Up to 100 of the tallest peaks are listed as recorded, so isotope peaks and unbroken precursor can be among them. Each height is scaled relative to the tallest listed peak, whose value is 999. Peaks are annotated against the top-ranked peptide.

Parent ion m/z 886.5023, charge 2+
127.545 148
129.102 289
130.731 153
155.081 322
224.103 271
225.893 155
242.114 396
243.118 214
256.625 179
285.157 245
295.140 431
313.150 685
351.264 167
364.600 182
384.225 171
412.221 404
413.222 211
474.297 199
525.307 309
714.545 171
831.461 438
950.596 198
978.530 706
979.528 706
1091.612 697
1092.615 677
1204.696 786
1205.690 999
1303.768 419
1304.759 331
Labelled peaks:
* 831.461 = y7
* 978.530 = y8 +F
* 1091.612 = y9 +L
* 1204.696 = y10 +L
* 1303.768 = y11 +V
* 129.102 = a2
* 224.103 = int. PGS-H2O
* 242.114 = int. PGS
* 313.150 = int. PGSA
* 412.221 = int. PGSAV
* 525.307 = int. PGSAVL
* 413.222 = int. PGSAV M+1
* 979.528 = y8 M+1
* 1092.615 = y9 M+1
* 1205.690 = y10 M+1
Call: GVPGSAVLLFEVELVSR [0.90]
Mods: none
Chemical formula: C81H134N20O24
Calculated mass: 1770.9880 Da
Backbone bonds with an ion: 5 of 16
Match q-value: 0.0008
Protein: Peptidyl-prolyl cis-trans isomerase FKBP10 (FKBP10, Q96AY3)
Organism: Homo sapiens
Measured neutral mass: 1770.990 Da
Residues whose order the peaks leave open: G1-A6, E11-R17

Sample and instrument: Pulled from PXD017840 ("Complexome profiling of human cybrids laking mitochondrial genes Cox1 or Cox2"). Sampled organism(s): Homo sapiens. Conditions of this sample: run type: fraction series; strain: 143B osteosarcoma-derived cybrid; genotype: lacking mitochondrial MT-CO1 (Cox1); extract: blue-native gel slice, in-gel tryptic digest; fraction: 30. The protein sample was treated with trypsin for digestion. The peptide ions were fragmented by HCD; the mass spectrometer was Q Exactive.